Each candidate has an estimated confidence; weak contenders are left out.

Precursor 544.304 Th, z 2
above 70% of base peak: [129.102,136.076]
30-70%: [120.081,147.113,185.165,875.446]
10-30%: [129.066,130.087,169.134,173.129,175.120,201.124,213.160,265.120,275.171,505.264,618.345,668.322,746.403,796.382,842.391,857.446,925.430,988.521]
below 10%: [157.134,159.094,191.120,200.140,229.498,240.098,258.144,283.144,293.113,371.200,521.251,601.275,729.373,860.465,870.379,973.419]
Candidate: VLEQLTEQK
Certainty: 0.99
Formula: C47H82N12O17 | Theoretical neutral mass: 1086.5921 Da | Share of listed intensity explained: 45% | Measured neutral mass: 1086.593 Da | Order not fixed by the main ion series: T6-E7
Peak identities: 147.11 is y1, 275.17 is y2, 505.26 is y4, 618.35 is y5, 746.40 is y6, 875.45 is y7, 988.52 is y8, 213.16 is b2, 129.10 is y1-H2O, 130.09 is y1-NH3, 258.14 is y2-NH3, 729.37 is y6-NH3, 185.17 is a2

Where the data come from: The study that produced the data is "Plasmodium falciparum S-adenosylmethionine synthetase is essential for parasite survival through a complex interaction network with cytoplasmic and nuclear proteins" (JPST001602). Sample details: organism: Plasmodium falciparum; strain: NF54; extract: streptavidin pull-down of biotinylated proteins; method: nanoLC-MS/MS Orbitrap Exploris 480 DDA positive mode. The protease used was trypsin. The peptide ions were fragmented by HCD.